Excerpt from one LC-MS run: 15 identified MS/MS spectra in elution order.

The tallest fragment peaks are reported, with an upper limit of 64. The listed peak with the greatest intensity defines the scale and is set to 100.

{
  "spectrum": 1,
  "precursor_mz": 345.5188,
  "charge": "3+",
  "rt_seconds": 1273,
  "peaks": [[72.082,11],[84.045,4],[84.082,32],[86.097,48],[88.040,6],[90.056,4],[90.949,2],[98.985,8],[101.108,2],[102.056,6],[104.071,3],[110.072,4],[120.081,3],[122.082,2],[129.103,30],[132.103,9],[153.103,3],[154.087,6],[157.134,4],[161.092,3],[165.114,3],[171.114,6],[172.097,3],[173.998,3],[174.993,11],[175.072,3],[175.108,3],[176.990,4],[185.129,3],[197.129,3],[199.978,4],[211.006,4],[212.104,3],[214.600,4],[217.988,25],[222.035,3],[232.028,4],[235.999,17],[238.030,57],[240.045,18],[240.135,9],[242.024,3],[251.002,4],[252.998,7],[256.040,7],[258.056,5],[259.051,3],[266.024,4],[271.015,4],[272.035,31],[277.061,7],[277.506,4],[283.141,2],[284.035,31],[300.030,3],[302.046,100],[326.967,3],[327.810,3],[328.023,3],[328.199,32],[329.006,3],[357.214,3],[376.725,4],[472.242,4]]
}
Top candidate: KEVDEKSSL
How sure: fairly confident
Fragment assignments: [(72.082, "imm(V)"), (84.045, "imm(E-H2O)"), (84.082, "imm(K-NH3)"), (86.097, "imm(L/I)"), (88.040, "imm(D)"), (101.108, "a1"), (102.056, "imm(E)"), (132.103, "y1"), (240.135, "b2-H2O"), (357.214, "b3"), (472.242, "b4")]

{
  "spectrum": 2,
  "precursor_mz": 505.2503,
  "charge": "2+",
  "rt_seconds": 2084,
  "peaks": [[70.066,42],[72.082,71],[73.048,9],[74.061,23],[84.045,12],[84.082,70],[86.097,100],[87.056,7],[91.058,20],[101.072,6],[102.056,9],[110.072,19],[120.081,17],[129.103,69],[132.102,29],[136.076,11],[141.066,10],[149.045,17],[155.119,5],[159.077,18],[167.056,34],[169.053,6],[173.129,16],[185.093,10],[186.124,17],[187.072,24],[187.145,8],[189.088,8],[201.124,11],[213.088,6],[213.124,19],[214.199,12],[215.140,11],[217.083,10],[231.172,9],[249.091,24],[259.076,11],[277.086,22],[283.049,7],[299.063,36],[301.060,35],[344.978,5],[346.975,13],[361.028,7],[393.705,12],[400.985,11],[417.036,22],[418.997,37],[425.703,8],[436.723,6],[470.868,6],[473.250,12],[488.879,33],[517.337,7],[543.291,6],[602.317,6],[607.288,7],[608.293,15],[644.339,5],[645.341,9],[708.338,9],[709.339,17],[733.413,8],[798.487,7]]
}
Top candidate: M[Oxidation]ESEGKTVL
How sure: confident
Fragment assignments: [(72.082, "imm(V)"), (74.061, "imm(T)"), (84.045, "imm(E-H2O)"), (84.082, "imm(K-NH3)"), (86.097, "imm(L/I)"), (102.056, "imm(E)"), (132.102, "y1"), (213.088, "b2-CH4SO"), (231.172, "y2"), (249.091, "a2"), (259.076, "b2-H2O"), (277.086, "b2"), (473.250, "prec-CH4SO++"), (517.337, "y5"), (733.413, "y7")]

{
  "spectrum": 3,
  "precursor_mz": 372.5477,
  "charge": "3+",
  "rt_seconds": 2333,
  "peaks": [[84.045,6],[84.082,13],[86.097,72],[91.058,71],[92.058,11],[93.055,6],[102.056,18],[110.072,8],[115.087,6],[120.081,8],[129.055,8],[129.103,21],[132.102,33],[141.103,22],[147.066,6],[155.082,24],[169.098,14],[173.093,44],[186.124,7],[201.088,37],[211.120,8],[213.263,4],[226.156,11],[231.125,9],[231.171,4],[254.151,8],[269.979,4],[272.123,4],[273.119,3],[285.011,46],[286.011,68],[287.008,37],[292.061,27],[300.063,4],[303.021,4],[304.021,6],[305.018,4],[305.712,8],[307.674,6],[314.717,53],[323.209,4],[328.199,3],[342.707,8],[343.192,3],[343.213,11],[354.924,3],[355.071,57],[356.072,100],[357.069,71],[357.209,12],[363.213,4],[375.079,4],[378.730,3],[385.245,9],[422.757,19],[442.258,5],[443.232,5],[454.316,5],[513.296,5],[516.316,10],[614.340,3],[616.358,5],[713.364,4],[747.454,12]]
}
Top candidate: AEAPPKHPGVL
How sure: confident
Fragment assignments: [(84.045, "imm(E-H2O)"), (84.082, "imm(K-NH3)"), (86.097, "imm(L/I)"), (102.056, "imm(E)"), (110.072, "imm(H)"), (132.102, "y1"), (173.093, "a2"), (201.088, "b2"), (231.171, "y2"), (254.151, "PGV internal"), (272.123, "b3"), (323.209, "PPK internal"), (363.213, "PKH internal"), (385.245, "y4"), (422.757, "y8++"), (443.232, "b9++"), (614.340, "PPKHPG internal"), (616.358, "PKHPGV internal"), (747.454, "y7")]

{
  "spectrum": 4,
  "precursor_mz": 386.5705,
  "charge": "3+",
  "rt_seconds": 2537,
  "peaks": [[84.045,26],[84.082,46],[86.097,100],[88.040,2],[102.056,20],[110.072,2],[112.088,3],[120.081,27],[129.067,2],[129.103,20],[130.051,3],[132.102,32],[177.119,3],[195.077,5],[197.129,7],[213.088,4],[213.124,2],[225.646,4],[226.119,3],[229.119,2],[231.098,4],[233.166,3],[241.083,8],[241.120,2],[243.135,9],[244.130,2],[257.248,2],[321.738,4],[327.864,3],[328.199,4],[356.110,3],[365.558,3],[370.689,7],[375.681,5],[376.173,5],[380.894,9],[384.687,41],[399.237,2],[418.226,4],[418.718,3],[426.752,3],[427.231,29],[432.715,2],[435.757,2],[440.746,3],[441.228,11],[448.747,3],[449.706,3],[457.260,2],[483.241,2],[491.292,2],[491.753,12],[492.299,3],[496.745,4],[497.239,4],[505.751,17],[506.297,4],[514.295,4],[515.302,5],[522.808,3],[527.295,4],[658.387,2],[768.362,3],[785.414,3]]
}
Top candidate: KEEEIRKIL
How sure: confident
Fragment assignments: [(84.045, "imm(E-H2O)"), (84.082, "imm(K-NH3)"), (86.097, "imm(L/I)"), (102.056, "imm(E)"), (112.088, "imm(R-NH3)"), (132.102, "y1"), (241.120, "b2-NH3"), (321.738, "y5++"), (380.894, "prec-NH3+++"), (399.237, "EIR internal"), (448.747, "b7-NH3++"), (457.260, "b7++"), (506.297, "y8-H2O++"), (515.302, "y8++"), (785.414, "b6")]

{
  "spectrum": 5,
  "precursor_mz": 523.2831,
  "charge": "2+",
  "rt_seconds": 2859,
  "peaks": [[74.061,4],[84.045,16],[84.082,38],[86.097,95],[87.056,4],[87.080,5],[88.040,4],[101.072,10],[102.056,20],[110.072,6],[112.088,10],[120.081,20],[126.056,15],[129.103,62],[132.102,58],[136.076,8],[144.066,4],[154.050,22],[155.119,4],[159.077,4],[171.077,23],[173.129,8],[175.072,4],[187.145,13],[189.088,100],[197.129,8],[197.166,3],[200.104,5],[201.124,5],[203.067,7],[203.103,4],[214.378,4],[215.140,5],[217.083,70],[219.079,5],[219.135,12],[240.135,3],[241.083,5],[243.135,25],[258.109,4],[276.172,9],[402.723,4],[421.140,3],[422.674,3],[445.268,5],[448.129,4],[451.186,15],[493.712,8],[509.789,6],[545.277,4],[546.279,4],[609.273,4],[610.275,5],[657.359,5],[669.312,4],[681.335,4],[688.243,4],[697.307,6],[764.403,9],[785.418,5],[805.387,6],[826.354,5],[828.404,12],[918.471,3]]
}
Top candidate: KEQLSAQEL
How sure: fairly confident
Fragment assignments: [(84.045, "imm(E-H2O)"), (84.082, "imm(K-NH3)"), (86.097, "imm(L/I)"), (101.072, "imm(Q)"), (102.056, "imm(E)"), (132.102, "y1"), (240.135, "b2-H2O"), (243.135, "y2-H2O"), (657.359, "b6"), (785.418, "b7")]

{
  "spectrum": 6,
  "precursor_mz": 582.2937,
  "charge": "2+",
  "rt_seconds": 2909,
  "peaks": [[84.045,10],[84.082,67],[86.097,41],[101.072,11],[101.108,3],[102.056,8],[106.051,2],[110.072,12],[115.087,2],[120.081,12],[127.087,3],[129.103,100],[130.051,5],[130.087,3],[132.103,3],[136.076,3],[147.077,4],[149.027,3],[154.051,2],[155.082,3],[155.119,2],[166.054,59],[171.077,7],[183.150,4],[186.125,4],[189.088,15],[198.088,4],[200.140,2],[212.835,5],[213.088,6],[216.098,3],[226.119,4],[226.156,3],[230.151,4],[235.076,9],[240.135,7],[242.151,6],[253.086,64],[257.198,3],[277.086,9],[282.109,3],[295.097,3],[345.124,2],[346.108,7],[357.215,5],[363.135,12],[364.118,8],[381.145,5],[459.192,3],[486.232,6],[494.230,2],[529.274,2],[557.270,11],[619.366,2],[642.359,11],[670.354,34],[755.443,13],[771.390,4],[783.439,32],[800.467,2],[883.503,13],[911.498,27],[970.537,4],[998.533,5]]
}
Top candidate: REAEALLQSM[Oxidation]
How sure: confident
Fragment assignments: [(84.045, "imm(E-H2O)"), (86.097, "imm(L/I)"), (101.072, "imm(Q)"), (102.056, "imm(E)"), (166.054, "y1"), (189.088, "y2-CH4SO"), (198.088, "QS-H2O internal"), (216.098, "QS internal"), (235.076, "y2-H2O"), (242.151, "LQ internal"), (253.086, "y2"), (363.135, "y3-H2O"), (364.118, "y3-NH3"), (381.145, "y3"), (486.232, "b4"), (494.230, "y4"), (529.274, "a5"), (557.270, "b5"), (642.359, "a6"), (670.354, "b6"), (755.443, "a7"), (783.439, "b7"), (883.503, "a8"), (911.498, "b8"), (970.537, "a9"), (998.533, "b9")]

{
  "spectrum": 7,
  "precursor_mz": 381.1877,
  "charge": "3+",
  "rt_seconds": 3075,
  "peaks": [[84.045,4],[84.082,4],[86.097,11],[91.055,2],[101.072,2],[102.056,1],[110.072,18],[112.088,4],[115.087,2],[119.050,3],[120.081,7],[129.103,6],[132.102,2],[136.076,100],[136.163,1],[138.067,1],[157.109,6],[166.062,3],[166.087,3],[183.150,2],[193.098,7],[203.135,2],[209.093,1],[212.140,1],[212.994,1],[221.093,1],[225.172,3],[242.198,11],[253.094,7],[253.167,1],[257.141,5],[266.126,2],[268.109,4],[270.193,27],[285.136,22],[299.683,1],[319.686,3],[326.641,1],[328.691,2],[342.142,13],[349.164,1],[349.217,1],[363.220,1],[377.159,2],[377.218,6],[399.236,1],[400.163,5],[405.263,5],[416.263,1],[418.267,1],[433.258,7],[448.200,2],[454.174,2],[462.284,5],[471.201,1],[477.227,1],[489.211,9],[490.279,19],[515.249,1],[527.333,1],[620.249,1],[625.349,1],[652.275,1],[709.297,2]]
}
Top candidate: RLYGYFHDA
How sure: confident
Fragment assignments: [(86.097, "imm(L/I)"), (110.072, "imm(H)"), (112.088, "imm(R-NH3)"), (120.081, "imm(F)"), (136.076, "imm(Y)"), (193.098, "YG-CO internal"), (221.093, "YG internal"), (242.198, "a2"), (253.094, "HD internal"), (253.167, "b2-NH3"), (257.141, "FH-CO internal"), (270.193, "b2"), (285.136, "FH internal"), (326.641, "y5++"), (342.142, "y3"), (400.163, "FHD internal"), (405.263, "a3"), (433.258, "b3"), (448.200, "YFH internal"), (462.284, "a4"), (471.201, "y4-H2O"), (489.211, "y4"), (490.279, "b4"), (652.275, "y5"), (709.297, "y6")]

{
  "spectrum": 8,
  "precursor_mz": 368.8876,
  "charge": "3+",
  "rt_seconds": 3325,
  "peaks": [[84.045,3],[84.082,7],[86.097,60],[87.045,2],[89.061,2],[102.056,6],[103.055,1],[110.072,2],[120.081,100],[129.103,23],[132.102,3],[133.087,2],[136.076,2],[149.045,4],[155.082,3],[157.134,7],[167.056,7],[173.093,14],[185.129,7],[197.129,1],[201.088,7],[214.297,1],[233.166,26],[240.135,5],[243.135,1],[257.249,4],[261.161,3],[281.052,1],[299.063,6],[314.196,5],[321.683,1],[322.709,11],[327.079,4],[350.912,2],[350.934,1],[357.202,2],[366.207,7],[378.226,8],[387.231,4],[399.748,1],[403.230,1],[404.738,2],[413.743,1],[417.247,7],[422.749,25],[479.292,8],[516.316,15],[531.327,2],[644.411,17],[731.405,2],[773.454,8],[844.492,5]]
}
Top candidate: FIAEKVREI
How sure: confident
Fragment assignments: [(84.045, "imm(E-H2O)"), (84.082, "imm(K-NH3)"), (86.097, "imm(L/I)"), (102.056, "imm(E)"), (120.081, "imm(F)"), (132.102, "y1"), (157.134, "IA-CO internal"), (173.093, "AE-CO internal"), (185.129, "IA internal"), (201.088, "AE internal"), (233.166, "a2"), (243.135, "y2-H2O"), (261.161, "b2"), (314.196, "y5-NH3++"), (322.709, "y5++"), (378.226, "y6-H2O++"), (387.231, "y6++"), (417.247, "y3"), (479.292, "y8++"), (516.316, "y4"), (644.411, "y5"), (773.454, "y6")]

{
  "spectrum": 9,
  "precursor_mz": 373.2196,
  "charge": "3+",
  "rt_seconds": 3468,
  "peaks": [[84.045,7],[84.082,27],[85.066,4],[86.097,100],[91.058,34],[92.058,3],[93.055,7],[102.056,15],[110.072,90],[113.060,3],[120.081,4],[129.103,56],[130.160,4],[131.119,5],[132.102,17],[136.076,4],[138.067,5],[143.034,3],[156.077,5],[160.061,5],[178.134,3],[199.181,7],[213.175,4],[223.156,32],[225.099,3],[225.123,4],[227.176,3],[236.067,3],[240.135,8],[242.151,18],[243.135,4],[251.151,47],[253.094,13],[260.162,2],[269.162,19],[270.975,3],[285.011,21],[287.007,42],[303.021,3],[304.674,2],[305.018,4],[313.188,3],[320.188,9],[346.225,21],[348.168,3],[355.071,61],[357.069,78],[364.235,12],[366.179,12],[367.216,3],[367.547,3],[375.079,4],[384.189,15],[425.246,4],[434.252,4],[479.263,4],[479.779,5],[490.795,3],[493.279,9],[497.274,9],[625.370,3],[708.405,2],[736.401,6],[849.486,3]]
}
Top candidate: HLLEKIDHL
How sure: confident
Fragment assignments: [(84.045, "imm(E-H2O)"), (84.082, "imm(K-NH3)"), (86.097, "imm(L/I)"), (102.056, "imm(E)"), (110.072, "imm(H)"), (132.102, "y1"), (199.181, "LL-CO internal"), (223.156, "a2"), (225.099, "DH-CO internal"), (225.123, "LE-H2O internal"), (227.176, "LL internal"), (240.135, "y4-H2O++"), (243.135, "LE internal"), (251.151, "b2"), (253.094, "DH internal"), (269.162, "y2"), (304.674, "y5-NH3++"), (313.188, "y5++"), (346.225, "b3-H2O"), (364.235, "b3"), (366.179, "y3-H2O"), (367.216, "prec-H2O+++"), (367.547, "prec-NH3+++"), (384.189, "y3"), (425.246, "b7++"), (434.252, "y7++"), (479.263, "y4-H2O"), (490.795, "y8++"), (493.279, "b4"), (497.274, "y4"), (625.370, "y5"), (736.401, "y6-H2O"), (849.486, "b7")]

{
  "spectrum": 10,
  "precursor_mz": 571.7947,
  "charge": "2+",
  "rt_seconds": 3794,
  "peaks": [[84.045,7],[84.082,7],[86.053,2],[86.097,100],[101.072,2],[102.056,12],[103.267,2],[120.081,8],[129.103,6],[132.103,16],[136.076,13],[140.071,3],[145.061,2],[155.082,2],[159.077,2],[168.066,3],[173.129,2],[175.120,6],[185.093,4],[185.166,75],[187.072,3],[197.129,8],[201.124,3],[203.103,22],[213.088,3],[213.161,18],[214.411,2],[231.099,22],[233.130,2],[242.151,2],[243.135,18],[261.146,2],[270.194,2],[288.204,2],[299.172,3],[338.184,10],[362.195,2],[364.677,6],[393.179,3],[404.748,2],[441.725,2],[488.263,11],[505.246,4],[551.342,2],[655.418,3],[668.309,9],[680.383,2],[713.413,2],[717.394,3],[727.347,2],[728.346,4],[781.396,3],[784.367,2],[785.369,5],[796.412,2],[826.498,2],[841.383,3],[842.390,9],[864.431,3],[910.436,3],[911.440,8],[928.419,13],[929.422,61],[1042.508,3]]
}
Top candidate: KM[Oxidation]TQYITEL
How sure: confident
Fragment assignments: [(84.045, "imm(E-H2O)"), (84.082, "imm(K-NH3)"), (86.097, "imm(L/I)"), (101.072, "imm(Q)"), (102.056, "imm(E)"), (132.103, "y1"), (136.076, "imm(Y)"), (243.135, "y2-H2O"), (261.146, "y2"), (362.195, "y3"), (393.179, "TQY internal"), (441.725, "b7++"), (505.246, "b4"), (668.309, "b5"), (717.394, "b6-CH4SO"), (781.396, "b6"), (864.431, "b7-H2O")]

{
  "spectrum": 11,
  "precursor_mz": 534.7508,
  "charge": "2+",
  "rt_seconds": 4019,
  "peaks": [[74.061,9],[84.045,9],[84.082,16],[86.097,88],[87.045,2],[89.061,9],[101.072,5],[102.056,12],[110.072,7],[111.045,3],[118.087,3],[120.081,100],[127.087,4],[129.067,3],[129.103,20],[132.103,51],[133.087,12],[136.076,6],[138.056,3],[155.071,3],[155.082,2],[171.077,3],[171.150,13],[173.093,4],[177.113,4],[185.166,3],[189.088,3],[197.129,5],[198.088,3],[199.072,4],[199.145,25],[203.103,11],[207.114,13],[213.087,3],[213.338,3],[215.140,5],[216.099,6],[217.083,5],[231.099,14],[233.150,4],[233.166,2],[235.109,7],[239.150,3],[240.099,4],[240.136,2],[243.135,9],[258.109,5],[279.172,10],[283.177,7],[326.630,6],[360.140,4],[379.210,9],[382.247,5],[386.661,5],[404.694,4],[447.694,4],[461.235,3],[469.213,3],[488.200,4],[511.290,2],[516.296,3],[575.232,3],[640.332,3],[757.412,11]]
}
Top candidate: TEEQSQSFL
How sure: confident
Fragment assignments: [(74.061, "a1"), (84.045, "imm(E-H2O)"), (86.097, "imm(L/I)"), (101.072, "imm(Q)"), (102.056, "imm(E)"), (120.081, "imm(F)"), (132.103, "y1"), (198.088, "QS-H2O internal"), (203.103, "a2"), (207.114, "SF-CO internal"), (213.087, "b2-H2O"), (216.099, "QS internal"), (231.099, "b2"), (235.109, "SF internal"), (240.099, "EQ-H2O internal"), (258.109, "EQ internal"), (279.172, "y2"), (360.140, "b3"), (488.200, "b4"), (575.232, "b5")]

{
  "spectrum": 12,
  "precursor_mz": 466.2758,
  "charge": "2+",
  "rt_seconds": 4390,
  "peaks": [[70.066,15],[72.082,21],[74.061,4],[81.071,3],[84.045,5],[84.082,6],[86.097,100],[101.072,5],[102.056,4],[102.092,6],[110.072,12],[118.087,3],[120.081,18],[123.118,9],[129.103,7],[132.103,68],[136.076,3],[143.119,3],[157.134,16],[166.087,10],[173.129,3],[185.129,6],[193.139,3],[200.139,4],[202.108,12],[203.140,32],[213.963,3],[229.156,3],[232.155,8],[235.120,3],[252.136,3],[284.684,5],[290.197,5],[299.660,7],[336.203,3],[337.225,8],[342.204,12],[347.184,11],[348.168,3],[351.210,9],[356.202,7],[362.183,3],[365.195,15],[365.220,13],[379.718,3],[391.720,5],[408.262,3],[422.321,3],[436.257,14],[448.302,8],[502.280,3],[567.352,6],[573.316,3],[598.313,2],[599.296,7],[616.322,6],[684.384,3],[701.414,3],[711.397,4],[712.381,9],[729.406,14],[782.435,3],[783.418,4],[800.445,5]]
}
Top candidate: QVHPPGLAL
How sure: confident
Fragment assignments: [(70.066, "imm(P)"), (72.082, "imm(V)"), (84.045, "imm(Q-NH3)"), (86.097, "imm(L/I)"), (101.072, "a1"), (110.072, "imm(H)"), (132.103, "y1"), (185.129, "y2-H2O"), (200.139, "a2"), (203.140, "y2"), (235.120, "HP internal"), (252.136, "PPG internal"), (299.660, "b6-H2O++"), (347.184, "b3-H2O"), (348.168, "b3-NH3"), (356.202, "b7-H2O++"), (365.195, "b3"), (365.220, "PPGL internal"), (391.720, "b8-H2O++"), (436.257, "PPGLA internal"), (567.352, "y6"), (598.313, "b6-H2O"), (599.296, "b6-NH3"), (616.322, "b6"), (701.414, "a7"), (711.397, "b7-H2O"), (712.381, "b7-NH3"), (729.406, "b7"), (782.435, "b8-H2O"), (783.418, "b8-NH3"), (800.445, "b8")]

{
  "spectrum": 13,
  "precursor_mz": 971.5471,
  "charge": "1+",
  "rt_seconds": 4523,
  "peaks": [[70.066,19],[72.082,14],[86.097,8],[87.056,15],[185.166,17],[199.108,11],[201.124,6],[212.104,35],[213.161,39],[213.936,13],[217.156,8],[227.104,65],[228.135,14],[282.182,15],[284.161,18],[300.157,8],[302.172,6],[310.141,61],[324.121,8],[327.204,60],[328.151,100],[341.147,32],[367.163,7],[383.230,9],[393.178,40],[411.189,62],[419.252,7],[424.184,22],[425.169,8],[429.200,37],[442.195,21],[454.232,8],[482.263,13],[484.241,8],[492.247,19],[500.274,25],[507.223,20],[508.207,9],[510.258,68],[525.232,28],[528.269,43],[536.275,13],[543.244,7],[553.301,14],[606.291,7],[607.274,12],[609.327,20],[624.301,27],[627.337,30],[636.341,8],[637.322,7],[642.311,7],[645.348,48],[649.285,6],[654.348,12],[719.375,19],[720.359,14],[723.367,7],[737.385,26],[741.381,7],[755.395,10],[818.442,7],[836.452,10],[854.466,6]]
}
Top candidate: VLNPETTVV
How sure: confident
Fragment assignments: [(70.066, "imm(P)"), (72.082, "imm(V)"), (86.097, "imm(L/I)"), (87.056, "imm(N)"), (185.166, "a2"), (213.161, "b2"), (217.156, "y2"), (284.161, "TTV-H2O internal"), (302.172, "TTV internal"), (310.141, "PET-H2O internal"), (327.204, "b3"), (328.151, "PET internal"), (341.147, "NPE internal"), (419.252, "y4"), (429.200, "PETT internal"), (442.195, "NPET internal"), (454.232, "LNPE internal"), (528.269, "PETTV internal"), (536.275, "b5-NH3"), (553.301, "b5"), (627.337, "y6-H2O"), (636.341, "b6-H2O"), (637.322, "b6-NH3"), (645.348, "y6"), (654.348, "b6"), (737.385, "b7-H2O"), (741.381, "y7-H2O"), (755.395, "b7"), (836.452, "b8-H2O"), (854.466, "b8")]

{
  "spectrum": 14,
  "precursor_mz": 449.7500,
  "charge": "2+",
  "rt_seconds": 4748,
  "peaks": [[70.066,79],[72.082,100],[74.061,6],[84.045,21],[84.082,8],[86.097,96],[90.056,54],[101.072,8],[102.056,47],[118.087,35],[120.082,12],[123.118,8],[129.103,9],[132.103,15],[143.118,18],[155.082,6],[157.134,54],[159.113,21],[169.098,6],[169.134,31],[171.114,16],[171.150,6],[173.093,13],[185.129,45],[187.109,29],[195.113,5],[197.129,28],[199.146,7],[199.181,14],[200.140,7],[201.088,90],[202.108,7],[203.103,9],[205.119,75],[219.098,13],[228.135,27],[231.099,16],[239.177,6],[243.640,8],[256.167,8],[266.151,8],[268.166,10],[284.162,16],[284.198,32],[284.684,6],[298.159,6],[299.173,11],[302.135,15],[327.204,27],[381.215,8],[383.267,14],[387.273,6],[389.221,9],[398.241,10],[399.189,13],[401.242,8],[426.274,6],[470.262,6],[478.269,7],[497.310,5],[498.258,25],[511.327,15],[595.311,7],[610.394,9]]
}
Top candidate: TEAPVPVSV
How sure: confident
Fragment assignments: [(70.066, "imm(P)"), (72.082, "imm(V)"), (74.061, "a1"), (84.045, "imm(E-H2O)"), (102.056, "imm(E)"), (118.087, "y1"), (187.109, "y2-H2O"), (203.103, "a2"), (205.119, "y2"), (231.099, "b2"), (266.151, "PVS-H2O internal"), (268.166, "APV internal"), (284.162, "PVS internal"), (302.135, "b3"), (399.189, "b4"), (401.242, "y4"), (470.262, "a5"), (498.258, "b5"), (595.311, "b6")]

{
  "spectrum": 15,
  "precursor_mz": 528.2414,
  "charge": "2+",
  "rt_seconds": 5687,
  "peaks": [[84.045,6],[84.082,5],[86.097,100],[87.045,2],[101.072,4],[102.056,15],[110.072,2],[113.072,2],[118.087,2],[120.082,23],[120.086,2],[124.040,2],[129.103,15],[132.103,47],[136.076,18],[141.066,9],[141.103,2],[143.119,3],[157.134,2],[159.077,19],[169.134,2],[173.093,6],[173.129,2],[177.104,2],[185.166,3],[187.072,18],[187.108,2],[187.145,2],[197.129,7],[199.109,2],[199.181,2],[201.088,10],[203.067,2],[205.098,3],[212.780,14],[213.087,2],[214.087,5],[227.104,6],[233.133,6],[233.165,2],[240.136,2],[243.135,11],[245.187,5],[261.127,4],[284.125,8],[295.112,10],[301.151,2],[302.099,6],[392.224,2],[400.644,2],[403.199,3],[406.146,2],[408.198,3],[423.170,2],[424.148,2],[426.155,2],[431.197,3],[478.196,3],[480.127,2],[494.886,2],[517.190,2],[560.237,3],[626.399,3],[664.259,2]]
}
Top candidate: GEDSQFM[Oxidation]IL
How sure: confident
Fragment assignments: [(84.045, "imm(E-H2O)"), (86.097, "imm(L/I)"), (101.072, "imm(Q)"), (102.056, "imm(E)"), (120.082, "imm(F)"), (132.103, "y1"), (159.077, "a2"), (187.072, "b2"), (203.067, "DS internal"), (233.133, "M[Oxidation]I-CO internal"), (245.187, "y2"), (261.127, "M[Oxidation]I internal"), (295.112, "FM[Oxidation] internal"), (302.099, "b3"), (392.224, "y3"), (408.198, "FM[Oxidation]I internal"), (423.170, "QFM[Oxidation] internal"), (478.196, "DSQF internal"), (517.190, "b5"), (664.259, "b6")]

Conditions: The analysed material came from Homo sapiens. Recorded for this sample: strain: HAP1; material: cultured cells; extract: HLA class I immunopeptides (W6/32 immunoprecipitation). Protease treatment was omitted before the peptides were measured. Spectra from Q Exactive HF, fragmentation method HCD.